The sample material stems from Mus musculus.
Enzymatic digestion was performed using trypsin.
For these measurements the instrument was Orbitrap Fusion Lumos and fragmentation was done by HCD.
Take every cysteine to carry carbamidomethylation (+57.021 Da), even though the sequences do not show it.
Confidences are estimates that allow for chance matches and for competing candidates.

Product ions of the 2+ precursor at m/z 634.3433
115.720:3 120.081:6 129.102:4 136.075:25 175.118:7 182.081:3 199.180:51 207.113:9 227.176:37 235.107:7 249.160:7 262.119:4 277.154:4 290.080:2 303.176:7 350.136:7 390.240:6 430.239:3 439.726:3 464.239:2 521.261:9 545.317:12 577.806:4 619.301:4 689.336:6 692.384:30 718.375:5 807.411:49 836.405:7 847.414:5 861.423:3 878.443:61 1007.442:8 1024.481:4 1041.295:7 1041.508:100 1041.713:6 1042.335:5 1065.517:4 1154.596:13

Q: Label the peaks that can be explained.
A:
- 175.118: y1
- 303.176: y2
- 545.317: y3
- 692.384: y4
- 807.411: y5
- 878.443: y6
- 439.726: y6^2
- 1041.508: y7
- 521.261: y7^2
- 1154.596: y8
- 577.806: y8^2
- 227.176: b2
- 390.240: b3
- 861.423: y6-NH3
- 1024.481: y7-NH3
- 199.180: a2
- 207.113: int YA-CO
- 235.107: int YA
- 249.160: int LY-CO
- 277.154: int LY
- 350.136: int YAD
- 120.081: immonium F
- 136.075: immonium Y

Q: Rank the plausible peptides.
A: ILYADFK(gg)QR - almost certain, 99%